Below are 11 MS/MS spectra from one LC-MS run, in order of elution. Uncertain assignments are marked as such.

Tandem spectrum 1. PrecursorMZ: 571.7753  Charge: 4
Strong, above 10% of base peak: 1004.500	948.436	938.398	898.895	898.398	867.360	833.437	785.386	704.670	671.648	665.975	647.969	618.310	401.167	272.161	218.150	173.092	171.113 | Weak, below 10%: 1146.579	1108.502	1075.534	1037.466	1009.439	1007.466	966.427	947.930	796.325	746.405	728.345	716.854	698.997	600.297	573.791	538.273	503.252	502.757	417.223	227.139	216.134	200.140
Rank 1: TAVADEQHNTAAAGNSKPSTDAK - 99%
Cleavages seen: 14 of 22
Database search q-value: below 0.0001
Source protein: Cupin domain-containing protein (GPY51_04080, A0A6L9JJI3)
Residues: 26-48
What each peak is: internal AV 171.113, b(2) 173.092, y(2)-H2O 200.140, internal SK 216.134, y(2) 218.150, b(3) 272.161, internal PSTD 401.167, y(8)(2+) 417.223, y(10)(2+) 502.757, y(10)(2+) 13C 503.252, y(11)(2+) 538.273, y(12)(2+) 573.791, y(6)-H2O 600.297, y(6) 618.310, y(19)(3+) 647.969, y(20)(3+) 671.648, y(21)(3+) 704.670, y(15)(2+) 716.854, y(22)(3+) 728.345, y(7) 746.405, y(16)(2+) 785.386, y(8) 833.437, b(9) 966.427, y(10) 1004.500, y(11) 1075.534, y(12) 1146.579

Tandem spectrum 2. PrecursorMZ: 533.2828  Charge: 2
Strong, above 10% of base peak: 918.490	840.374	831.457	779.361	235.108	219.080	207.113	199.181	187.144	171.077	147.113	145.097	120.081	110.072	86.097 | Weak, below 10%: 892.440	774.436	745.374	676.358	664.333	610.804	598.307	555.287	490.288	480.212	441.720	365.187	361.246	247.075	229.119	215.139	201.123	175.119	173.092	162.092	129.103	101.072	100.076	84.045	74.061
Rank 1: FSGGNLETLK - 99%
Cleavages seen: 6 of 9
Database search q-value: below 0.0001
Source protein: Protease 3 (GPY51_11390, A0A6L9JJ44)
Residues: 200-209
What each peak is: T immonium 74.061, E-H2O immonium 84.045, L/I immonium 86.097, F immonium 120.081, y(1)-H2O 129.103, y(1) 147.113, internal TL-CO 187.144, a(2) 207.113, internal TL 215.139, b(2) 235.108, y(3) 361.246, y(4) 490.288, y(7) 774.436, y(8) 831.457, y(9) 918.490

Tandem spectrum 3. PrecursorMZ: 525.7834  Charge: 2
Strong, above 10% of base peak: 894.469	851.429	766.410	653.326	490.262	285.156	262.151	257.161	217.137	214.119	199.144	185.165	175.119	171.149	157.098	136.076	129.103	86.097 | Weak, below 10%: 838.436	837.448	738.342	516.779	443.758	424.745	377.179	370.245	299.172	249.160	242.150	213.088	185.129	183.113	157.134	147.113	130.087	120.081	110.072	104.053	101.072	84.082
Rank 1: GVGALYIDSR - 99%
Cleavages seen: 8 of 9
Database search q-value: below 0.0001
Source protein: cysteine desulfurase (GPY51_16320, A0A6L9JNF9)
Residues: 212-221
What each peak is: L/I immonium 86.097, a(2) 129.103, Y immonium 136.076, b(2) 157.098, internal AL-CO 157.134, y(1) 175.119, internal AL 185.129, b(3) 214.119, internal GAL 242.150, a(4) 257.161, y(2) 262.151, b(4) 285.156, y(3) 377.179, y(4) 490.262, precursor-H2O(2+) 516.779, y(5) 653.326, y(6) 766.410, y(7) 837.448, y(8) 894.469

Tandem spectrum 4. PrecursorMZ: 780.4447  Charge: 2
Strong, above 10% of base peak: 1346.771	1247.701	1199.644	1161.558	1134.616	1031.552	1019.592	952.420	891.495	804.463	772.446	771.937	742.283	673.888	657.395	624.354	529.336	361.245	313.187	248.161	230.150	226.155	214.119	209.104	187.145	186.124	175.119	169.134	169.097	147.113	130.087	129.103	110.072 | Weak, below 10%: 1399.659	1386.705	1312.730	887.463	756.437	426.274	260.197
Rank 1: NVVLDKSFGAPAITK - 99%
Cleavages seen: 11 of 14
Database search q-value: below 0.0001
Source protein: Chaperonin GroEL (groEL, Q7MAZ7)
Residues: 37-51
What each peak is: y(1)-H2O 129.103, y(1)-NH3 130.087, y(1) 147.113, internal AP 169.097, a(2) 186.124, b(2) 214.119, y(2)-H2O 230.150, y(2) 248.161, b(3) 313.187, y(3) 361.245, b(4) 426.274, y(5) 529.336, y(12)(2+) 624.354, y(7) 657.395, y(13)(2+) 673.888, precursor-NH3(2+) 771.937, precursor-NH3(2+) 13C 772.446, y(8) 804.463, y(9) 891.495, y(10) 1019.592, b(10) 1031.552, y(11) 1134.616, b(12) 1199.644, y(12) 1247.701, b(13) 1312.730, y(13) 1346.771

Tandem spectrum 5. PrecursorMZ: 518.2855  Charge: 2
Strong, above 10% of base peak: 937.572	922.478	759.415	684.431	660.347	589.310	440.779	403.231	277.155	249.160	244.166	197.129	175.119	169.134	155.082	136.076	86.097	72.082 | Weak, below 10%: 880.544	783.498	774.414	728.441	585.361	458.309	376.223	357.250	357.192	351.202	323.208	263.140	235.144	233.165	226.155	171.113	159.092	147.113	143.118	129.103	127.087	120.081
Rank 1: LYVAWVER - 99%
Cleavages seen: 6 of 7
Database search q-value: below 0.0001
Source protein: Insecticidal toxin complex protein TccB (GPY51_13265, A0A6L9JTC1)
Residues: 247-254
What each peak is: V immonium 72.082, L/I immonium 86.097, Y immonium 136.076, internal VA-CO 143.118, W immonium 159.092, internal VA 171.113, y(1) 175.119, internal YV-CO 235.144, a(2) 249.160, internal YV 263.140, b(2) 277.155, internal VAW 357.192, b(3) 376.223, y(3) 403.231, y(4) 589.310, y(5) 660.347, y(6) 759.415, y(7) 922.478

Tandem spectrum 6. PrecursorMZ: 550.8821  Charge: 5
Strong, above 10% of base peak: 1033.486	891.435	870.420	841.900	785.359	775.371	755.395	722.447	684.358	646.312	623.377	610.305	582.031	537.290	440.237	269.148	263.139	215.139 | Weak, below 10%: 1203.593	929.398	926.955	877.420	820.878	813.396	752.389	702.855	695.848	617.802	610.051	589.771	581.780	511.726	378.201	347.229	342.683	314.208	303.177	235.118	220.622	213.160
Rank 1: TLVLGGGHETAFAHGVGIYDAFPHQR - 90%
Cleavages seen: 11 of 25
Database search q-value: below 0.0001
Source protein: Formimidoylglutamase (hutG, P60110)
Residues: 123-148
What each peak is: internal LV 213.160, b(2) 215.139, y(3)(2+) 220.622, internal PH 235.118, y(4)(2+) 269.148, y(2) 303.177, b(3) 314.208, y(5)(2+) 342.683, y(6)(2+) 378.201, y(3) 440.237, y(4) 537.290, y(5) 684.358, y(6) 755.395, y(22)(3+) 775.371, y(7) 870.420, y(8) 1033.486, y(10) 1203.593

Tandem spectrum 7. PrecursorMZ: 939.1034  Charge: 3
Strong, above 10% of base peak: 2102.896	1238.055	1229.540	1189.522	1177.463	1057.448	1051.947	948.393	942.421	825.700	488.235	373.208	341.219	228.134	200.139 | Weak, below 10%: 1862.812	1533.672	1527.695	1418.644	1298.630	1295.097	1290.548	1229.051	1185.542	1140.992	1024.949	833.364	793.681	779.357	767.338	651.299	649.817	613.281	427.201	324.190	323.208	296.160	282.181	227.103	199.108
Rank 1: NLIPPTMWGYDNDLKDYQYDPEK - 99%
Cleavages seen: 15 of 22
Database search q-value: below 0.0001
Source protein: ABC transporter substrate-binding protein (GPY51_08030, A0A6L9JHH2)
Residues: 336-358
What each peak is: internal PT 199.108, a(2) 200.139, internal PE 227.103, b(2) 228.134, internal PPT 296.160, b(3)-H2O 323.208, b(3)-NH3 324.190, b(3) 341.219, y(3) 373.208, internal PPTM 427.201, y(4) 488.235, internal PPTMW 613.281, y(10)(2+) 649.817, y(5) 651.299, y(6) 779.357, y(20)(3+) 825.700, y(7) 942.421, y(16)(2+) 1024.949, y(8) 1057.448, y(18)(2+) 1140.992, y(9) 1185.542, y(19)(2+) 1189.522, y(20)-NH3(2+) 1229.540, y(20)(2+) 1238.055, y(10) 1298.630, y(12) 1527.695, y(15) 1862.812

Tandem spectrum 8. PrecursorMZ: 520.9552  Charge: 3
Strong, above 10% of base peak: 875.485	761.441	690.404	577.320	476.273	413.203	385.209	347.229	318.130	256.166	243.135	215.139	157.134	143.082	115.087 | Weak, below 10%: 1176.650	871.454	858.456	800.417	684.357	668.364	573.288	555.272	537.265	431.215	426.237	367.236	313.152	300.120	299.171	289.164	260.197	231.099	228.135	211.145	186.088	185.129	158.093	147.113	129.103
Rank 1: AALESTLNAITESLK - 99%
Cleavages seen: 12 of 14
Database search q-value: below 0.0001
Source protein: DNA-binding protein HU-alpha (hupA, A0A6L9JV78)
Residues: 23-37
What each peak is: a(2) 115.087, y(1)-H2O 129.103, b(2) 143.082, y(1) 147.113, internal AL-CO 157.134, internal NA-CO 158.093, internal AL 185.129, internal NA 186.088, internal TL 215.139, internal LN 228.135, internal TE 231.099, internal LE 243.135, b(3) 256.166, y(2) 260.197, y(5)(2+) 289.164, internal LNA 299.171, internal EST-H2O 300.120, internal EST 318.130, y(3) 347.229, b(4) 385.209, internal LEST 431.215, y(4) 476.273, b(6) 573.288, y(5) 577.320, b(7)-H2O 668.364, y(6) 690.404, y(7) 761.441, b(8) 800.417, y(8)-NH3 858.456, b(9) 871.454, y(8) 875.485, y(11) 1176.650

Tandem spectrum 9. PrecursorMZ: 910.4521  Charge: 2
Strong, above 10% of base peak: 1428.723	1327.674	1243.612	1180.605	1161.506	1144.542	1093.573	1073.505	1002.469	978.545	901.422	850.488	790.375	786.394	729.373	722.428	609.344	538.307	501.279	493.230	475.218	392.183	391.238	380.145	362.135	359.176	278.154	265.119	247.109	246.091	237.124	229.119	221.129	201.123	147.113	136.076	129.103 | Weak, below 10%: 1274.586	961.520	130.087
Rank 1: LDYTFSDQQLAFLMK - 99%
Cleavages seen: 13 of 14
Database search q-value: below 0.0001
Source protein: Aminopeptidase N (pepN, A0A6L9JHA6)
Residues: 542-556
What each peak is: y(1)-H2O 129.103, y(1)-NH3 130.087, Y immonium 136.076, y(1) 147.113, a(2) 201.123, b(2) 229.119, internal YT-CO 237.124, internal YT-H2O 247.109, internal YT 265.119, y(2) 278.154, internal DYT-H2O 362.135, internal DYT 380.145, y(3) 391.238, b(3) 392.183, b(4)-H2O 475.218, b(4) 493.230, y(4) 538.307, y(5) 609.344, y(6) 722.428, y(7) 850.488, y(8)-NH3 961.520, y(8) 978.545, y(9) 1093.573, y(10) 1180.605, y(11) 1327.674, y(12) 1428.723
Likely also present: NMITGAAQMDGAILVVAATDGPMPQTR (3+, m/z 910.45): b(2) 246.091, b(3) 359.176, y(4) 501.279, y(6) 729.373, y(7) 786.394, y(8) 901.422, y(9) 1002.469, y(10) 1073.505, y(11) 1144.542, b(12) 1161.506, y(12) 1243.612, b(13) 1274.586

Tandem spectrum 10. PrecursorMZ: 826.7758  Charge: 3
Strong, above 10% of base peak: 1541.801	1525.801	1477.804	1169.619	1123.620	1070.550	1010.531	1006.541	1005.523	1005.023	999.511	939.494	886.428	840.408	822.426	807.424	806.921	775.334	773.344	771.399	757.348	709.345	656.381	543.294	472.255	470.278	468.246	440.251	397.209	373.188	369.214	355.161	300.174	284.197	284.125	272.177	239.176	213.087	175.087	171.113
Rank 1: GIIWPDAIAPFQVAILPMNM[Oxidation]HK - 60%; else GIIWPDAIAPFQVAILPM[Oxidation]NMHK - 30%
The doubt is over which residue is modified.
Source protein: Proline--tRNA ligase (proS, Q7N8M7)
Residues: 464-485
What each peak is, taking the likeliest candidate: b(2) 171.113, internal PD 213.087, internal IW-CO 272.177, internal PDA 284.125, b(3) 284.197, internal IW 300.174, internal PFQ 373.188, internal PDAI 397.209, internal PDAIA 468.246, b(4) 470.278, internal PFQV 472.255, internal PFQVA 543.294, internal PFQVAI 656.381, y(6)-CH4SO 709.345, y(13)(2+) 771.399, y(6) 773.344, y(14)(2+) 806.921, y(14)(2+) 13C 807.424, y(7)-CH4SO 822.426, y(7) 886.428, y(8) 999.511, y(18)(2+) 1005.023, y(18)(2+) 13C 1005.523, y(9)-CH4SO 1006.541, y(9) 1070.550, y(10) 1169.619, y(13)-CH4SO 1477.804, y(13) 1541.801

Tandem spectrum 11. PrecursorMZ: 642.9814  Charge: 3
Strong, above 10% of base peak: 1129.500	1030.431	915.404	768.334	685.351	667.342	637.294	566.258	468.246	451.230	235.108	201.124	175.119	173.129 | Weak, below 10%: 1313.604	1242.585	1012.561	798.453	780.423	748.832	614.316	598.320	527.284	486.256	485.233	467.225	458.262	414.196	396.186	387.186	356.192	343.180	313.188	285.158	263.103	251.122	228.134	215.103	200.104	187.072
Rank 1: RNFVPAPNYAQAFM[Oxidation]ER - 60%
What each peak is: y(1) 175.119, b(6)(2+) 343.180, precursor-NH3(3+) 637.294, b(6)-H2O 667.342, b(6) 685.351, y(10) 1242.585, y(11) 1313.604

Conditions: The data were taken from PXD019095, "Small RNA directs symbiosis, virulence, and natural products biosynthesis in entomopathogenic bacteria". In terms of species, the sample is from Photorhabdus laumondii. Proteins were subjected to digestion with trypsin. Which instrument? Q Exactive.